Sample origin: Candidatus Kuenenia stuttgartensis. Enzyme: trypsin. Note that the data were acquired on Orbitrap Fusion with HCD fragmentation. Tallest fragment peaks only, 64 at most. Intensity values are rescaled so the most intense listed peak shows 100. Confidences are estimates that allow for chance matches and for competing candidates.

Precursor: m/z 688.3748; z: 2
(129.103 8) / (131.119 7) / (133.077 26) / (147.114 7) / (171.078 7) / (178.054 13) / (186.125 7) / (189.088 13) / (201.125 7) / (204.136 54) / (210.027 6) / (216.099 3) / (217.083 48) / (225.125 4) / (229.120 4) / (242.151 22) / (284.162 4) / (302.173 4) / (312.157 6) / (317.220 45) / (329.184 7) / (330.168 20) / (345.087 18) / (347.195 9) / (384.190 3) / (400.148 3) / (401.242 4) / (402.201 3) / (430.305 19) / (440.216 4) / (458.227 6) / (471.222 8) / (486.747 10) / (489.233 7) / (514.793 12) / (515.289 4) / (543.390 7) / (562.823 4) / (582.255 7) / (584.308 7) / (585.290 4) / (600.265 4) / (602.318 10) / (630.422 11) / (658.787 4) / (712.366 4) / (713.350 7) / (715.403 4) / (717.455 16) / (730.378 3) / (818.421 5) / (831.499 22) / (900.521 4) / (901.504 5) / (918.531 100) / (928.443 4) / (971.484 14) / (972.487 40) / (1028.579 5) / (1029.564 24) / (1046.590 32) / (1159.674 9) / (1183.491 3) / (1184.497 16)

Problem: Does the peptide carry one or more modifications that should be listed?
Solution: No, there is none to report.

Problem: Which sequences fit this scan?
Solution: TDLQSNSSLIIGK
Chance of being right: 0.99
Close rivals: n/a

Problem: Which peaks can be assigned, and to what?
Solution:
mz,ion
129.103,y1-H2O
147.114,y1
186.125,y2-H2O
189.088,a2
201.125,int. SL
204.136,y2
216.099,int. QS
217.083,b2
229.120,int. DL
242.151,int. LQ
302.173,a3
312.157,b3-H2O
317.220,y3
329.184,int. LQS
330.168,b3
401.242,int. SSLI
402.201,int. NSSL
430.305,y4
440.216,b4-H2O
458.227,b4
514.793,y10-H2O++
515.289,y10-NH3++
543.390,y5
630.422,y6
717.455,y7
831.499,y8
900.521,y9-H2O
901.504,y9-NH3
918.531,y9
928.443,b9-H2O
1028.579,y10-H2O
1029.564,y10-NH3
1046.590,y10
1159.674,y11

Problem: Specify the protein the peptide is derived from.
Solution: Putative tetracenomycin polyketide synthesis 8-O-methyltransferase (tcmO, Q1Q4M5, Kuenenia stuttgartiensis), residues 320 to 332.

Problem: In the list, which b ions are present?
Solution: b2, b3 and b4.